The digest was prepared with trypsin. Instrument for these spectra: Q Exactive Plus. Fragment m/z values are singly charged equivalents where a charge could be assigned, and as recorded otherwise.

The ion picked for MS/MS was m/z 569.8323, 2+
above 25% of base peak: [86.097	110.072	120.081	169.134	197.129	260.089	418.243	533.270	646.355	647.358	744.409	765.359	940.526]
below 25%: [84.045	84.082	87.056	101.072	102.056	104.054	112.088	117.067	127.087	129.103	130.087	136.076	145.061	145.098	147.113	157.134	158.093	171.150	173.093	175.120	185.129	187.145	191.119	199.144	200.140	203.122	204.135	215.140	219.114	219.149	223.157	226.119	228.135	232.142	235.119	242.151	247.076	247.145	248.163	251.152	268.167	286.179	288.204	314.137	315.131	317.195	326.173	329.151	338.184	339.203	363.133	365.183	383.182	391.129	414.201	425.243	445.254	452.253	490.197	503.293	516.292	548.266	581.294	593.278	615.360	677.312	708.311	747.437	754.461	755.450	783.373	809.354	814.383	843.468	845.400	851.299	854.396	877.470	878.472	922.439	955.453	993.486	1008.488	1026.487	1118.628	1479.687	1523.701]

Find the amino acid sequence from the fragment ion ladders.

Neutral mass 1137.650 Da (precursor m/z 569.8323, 2+).

y series, read from the C-terminus, beginning at water plus a proton (19.018):
y1 175.120: +156.102 = R
y3 317.195: +142.075 = maybe A + A
y4 445.254: +128.059 = Q
y5 516.292: +71.038 = A
y6 615.360: +99.068 = V
y7 744.409: +129.049 = E
y8 843.468: +99.059 = V
y9 940.526: +97.058 = P
Subtracting the last y ion from MH+: 198.13 = maybe V + V

Result: <gap 198.13>PVEVAQ<gap 142.075>R, incomplete where a mass is shown.

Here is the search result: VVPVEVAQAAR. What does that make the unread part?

198.13: VV, 198.137 by calculation
142.075: AA, 142.074 by calculation
Total: 1137.651 Da calculated, 1137.650 Da from the precursor.

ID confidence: confident, 99%
Interpreted peaks: y7 (744.41), y9 (940.53), y1 (175.12), a2 (171.15), y6 (615.36), y5 (516.29), y8 (843.47), internal PVE (326.17), Imm-E-H2O (84.05), b2 (199.14), Imm-E (102.06), Imm-Q (101.07), Imm-R-NH3 (112.09), internal VPVE (425.24), y4 (445.25), y1-NH3 (158.09), y3 (317.20)